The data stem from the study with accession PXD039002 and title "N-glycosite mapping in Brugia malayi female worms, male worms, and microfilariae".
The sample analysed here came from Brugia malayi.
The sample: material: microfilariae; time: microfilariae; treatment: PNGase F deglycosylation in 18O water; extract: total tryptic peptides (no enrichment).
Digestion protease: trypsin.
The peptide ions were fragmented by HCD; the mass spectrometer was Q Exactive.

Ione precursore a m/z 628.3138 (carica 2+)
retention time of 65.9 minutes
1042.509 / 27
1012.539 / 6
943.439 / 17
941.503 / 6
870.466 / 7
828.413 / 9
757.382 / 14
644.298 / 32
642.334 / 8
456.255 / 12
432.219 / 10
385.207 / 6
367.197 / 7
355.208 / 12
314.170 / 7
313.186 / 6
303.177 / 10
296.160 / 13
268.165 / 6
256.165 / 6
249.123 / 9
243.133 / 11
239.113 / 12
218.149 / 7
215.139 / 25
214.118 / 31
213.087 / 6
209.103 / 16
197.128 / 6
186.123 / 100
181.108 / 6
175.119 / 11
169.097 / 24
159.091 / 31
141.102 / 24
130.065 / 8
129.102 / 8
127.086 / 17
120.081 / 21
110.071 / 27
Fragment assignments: 218.15 = y2 +AK; 355.21 = y3 +H; 456.26 = y4 +T; 642.33 = y5 +W; 828.41 = y6 +W; 943.44 = y7 +D; 1042.51 = y8 +V; 214.12 = b2 +NV; 313.19 = b3 +V; 129.10 = y1-H2O; 296.16 = b3-NH3; 186.12 = a2; 181.11 = int. HA-CO; 209.10 = int. HA; 239.11 = int. TH; 314.17 = int. VVD; 110.07 = immonium H; 159.09 = immonium W
Top candidate: NVVDWWTHAK, very high
Formula: C59H82N16O15
Share of listed intensity explained: 56%
Bonds covered: 7 of 9
Protein: Bm2700 (Bm2700, A0A1I9GD78)
Location: 41-50
Taxon: Brugia malayi
Measured neutral mass: 1254.613 Da
Order not shown by the fragments: N1-V2, A9-K10